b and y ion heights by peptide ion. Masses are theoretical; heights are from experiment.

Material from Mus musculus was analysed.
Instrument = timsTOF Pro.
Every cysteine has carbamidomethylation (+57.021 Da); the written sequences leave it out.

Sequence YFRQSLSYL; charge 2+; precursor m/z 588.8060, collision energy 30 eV
295.165|1.000 = y2
882.447|0.892 = b7
795.415|0.868 = b6
311.139|0.569 = b2
1045.510|0.485 = b8
682.331|0.382 = b5
382.197|0.363 = y3
1013.541|0.338 = y8
866.473|0.294 = y7
467.240|0.225 = b3
495.281|0.177 = y4
595.299|0.123 = b4

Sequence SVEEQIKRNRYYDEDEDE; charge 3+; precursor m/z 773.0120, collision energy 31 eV
636.200|1.000 = y5
963.453|0.883 = b15(2+)
1027.974|0.870 = b16(2+)
316.150|0.831 = b3
841.418|0.688 = b13(2+)
1065.964|0.624 = y16(2+)
1085.488|0.455 = b17(2+)
872.892|0.130 = y13(2+)

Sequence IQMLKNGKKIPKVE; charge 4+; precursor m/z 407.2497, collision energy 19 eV
472.277|1.000 = y4
585.361|0.650 = y5
506.811|0.569 = y9(2+)
692.921|0.561 = y12(2+)
521.315|0.496 = b9(2+)
375.224|0.480 = y3
713.456|0.455 = y6
570.859|0.447 = y10(2+)
373.190|0.390 = b3
577.858|0.390 = b10(2+)
913.529|0.195 = b8
1041.624|0.163 = b9

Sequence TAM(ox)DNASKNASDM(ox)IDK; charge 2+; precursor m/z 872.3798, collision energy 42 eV
320.127|1.000 = b3
435.154|1.000 = b4
522.259|0.959 = y4
724.318|0.838 = y6
795.355|0.797 = y7
620.234|0.757 = b6
835.361|0.757 = b8
949.404|0.716 = b9
637.286|0.662 = y5
1020.441|0.662 = b10
1037.493|0.635 = y9
549.197|0.338 = b5
909.398|0.135 = y8

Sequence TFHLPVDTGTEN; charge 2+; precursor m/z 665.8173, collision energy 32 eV
499.266|1.000 = b4
695.388|0.967 = b6
386.182|0.772 = b3
420.173|0.602 = y4
1069.531|0.577 = b10
810.414|0.569 = b7
636.247|0.553 = y6
521.220|0.512 = y5
945.452|0.488 = y9
596.319|0.431 = b5
363.151|0.415 = y3
968.484|0.390 = b9
832.368|0.342 = y8
735.316|0.268 = y7
911.462|0.260 = b8